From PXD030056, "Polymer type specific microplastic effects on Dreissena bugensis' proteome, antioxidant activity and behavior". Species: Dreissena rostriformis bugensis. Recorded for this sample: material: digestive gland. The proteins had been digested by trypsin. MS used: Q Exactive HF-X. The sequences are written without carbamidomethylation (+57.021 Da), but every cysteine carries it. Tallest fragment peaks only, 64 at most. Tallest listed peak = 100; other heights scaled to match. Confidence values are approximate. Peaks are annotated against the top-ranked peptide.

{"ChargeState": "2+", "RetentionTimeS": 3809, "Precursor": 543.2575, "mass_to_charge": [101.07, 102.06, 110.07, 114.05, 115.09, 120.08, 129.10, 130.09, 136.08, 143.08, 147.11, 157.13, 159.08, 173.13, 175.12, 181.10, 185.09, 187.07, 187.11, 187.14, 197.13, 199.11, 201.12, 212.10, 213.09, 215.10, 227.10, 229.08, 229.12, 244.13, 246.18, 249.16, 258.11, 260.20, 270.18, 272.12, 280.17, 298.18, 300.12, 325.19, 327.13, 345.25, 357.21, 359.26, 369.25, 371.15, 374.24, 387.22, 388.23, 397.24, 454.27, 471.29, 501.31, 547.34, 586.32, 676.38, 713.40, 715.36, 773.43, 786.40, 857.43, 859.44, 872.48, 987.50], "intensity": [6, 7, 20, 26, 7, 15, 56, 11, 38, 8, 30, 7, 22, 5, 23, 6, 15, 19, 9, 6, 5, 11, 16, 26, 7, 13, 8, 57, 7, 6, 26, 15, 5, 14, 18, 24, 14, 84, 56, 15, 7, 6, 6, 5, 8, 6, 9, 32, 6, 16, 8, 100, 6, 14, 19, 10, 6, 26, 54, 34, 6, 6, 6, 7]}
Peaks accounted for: imm(E) (102.06), b1 (114.05), y1-H2O (129.10), y1-NH3 (130.09), y1 (147.11), b2 (229.08), int. DAA (258.11), y2 (260.20), a3 (272.12), b3 (300.12), int. PNL (325.19), int. DPN (327.13), y3-NH3 (357.21), b4 (371.15), y3 (374.24), y4-NH3 (454.27), y4 (471.29), y5 (586.32), y6 (715.36), y7 (786.40), y8 (857.43)
Match: (+42.01)-ADAAEDPNLK (99%)
Modifications: acetylation on the N-terminus
Elemental formula: C45H72N12O19
Precursor error: -3.0 ppm
Explained intensity: 45%
Bond coverage: 9 of 9
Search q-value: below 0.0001
Observed mass: 1084.500 Da
Order not fixed by the main ion series: none